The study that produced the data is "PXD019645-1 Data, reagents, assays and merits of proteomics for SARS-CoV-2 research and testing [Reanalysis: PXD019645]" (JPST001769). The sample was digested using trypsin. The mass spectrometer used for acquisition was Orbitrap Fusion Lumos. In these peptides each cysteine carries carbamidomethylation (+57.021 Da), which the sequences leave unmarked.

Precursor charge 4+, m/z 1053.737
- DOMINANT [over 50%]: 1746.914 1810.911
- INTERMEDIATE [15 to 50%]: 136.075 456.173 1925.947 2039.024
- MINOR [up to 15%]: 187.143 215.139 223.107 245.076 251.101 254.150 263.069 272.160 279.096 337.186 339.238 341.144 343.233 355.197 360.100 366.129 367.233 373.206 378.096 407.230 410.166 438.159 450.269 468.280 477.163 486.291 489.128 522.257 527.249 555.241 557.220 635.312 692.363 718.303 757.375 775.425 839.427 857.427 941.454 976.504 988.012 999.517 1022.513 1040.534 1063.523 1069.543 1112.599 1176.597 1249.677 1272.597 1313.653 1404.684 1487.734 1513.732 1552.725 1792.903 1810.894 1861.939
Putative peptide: LGTITPDGADVYSYDEDDM[+15.9949]VLDPSLAEHLSHFGIDM[+15.9949]LK
Certainty: 90%
Runners-up: none found
Molecular formula: C184H279N43O66S2
Monoisotopic mass: 4210.9239 Da
Explained intensity: 82%
Measured neutral mass: 4210.919 Da
Residues whose order the peaks leave open: L1-T3, I4-T5, P6-D10, Y12-M19, S24-L25, A26-E27, S30-H31, G33-I34, M36-K38
What each peak is: 407.230 (y3) | 522.257 (y4) | 692.363 (y6) | 839.427 (y7) | 1063.523 (y9) | 1176.597 (y10) | 1313.653 (y11) | 1513.732 (y13) | 757.375 (y13++) | 857.427 (y15++) | 1810.911 (y16) | 1925.947 (y17) | 2039.024 (y18) | 1069.543 (y19++) | 272.160 (b3) | 486.291 (b5) | 941.454 (b10) | 1040.534 (b11) | 343.233 (y3-CH4SO) | 999.517 (y9-CH4SO) | 1112.599 (y10-CH4SO) | 1746.914 (y16-CH4SO) | 1792.903 (y16-H2O) | 1861.939 (y17-CH4SO) | 254.150 (b3-H2O) | 367.233 (b4-H2O) | 468.280 (b5-H2O) | 1022.513 (b11-H2O) | 1272.597 (b13-H2O) | 187.143 (internal TI-CO) | 215.139 (internal TI) | 223.107 (internal YS-CO) | 245.076 (internal DE) | 251.101 (internal YS) | 263.069 (internal DM[+15.9949]) | 279.096 (internal YD) | 341.144 (internal PDGA) | 360.100 (internal DED) | 366.129 (internal SYD) | 373.206 (internal GTIT) | 378.096 (internal DDM[+15.9949]) | 456.173 (internal PDGAD) | 477.163 (internal DDM[+15.9949]V) | 555.241 (internal PDGADV) | 635.312 (internal PSLAEH) | 136.075 (imm. Y)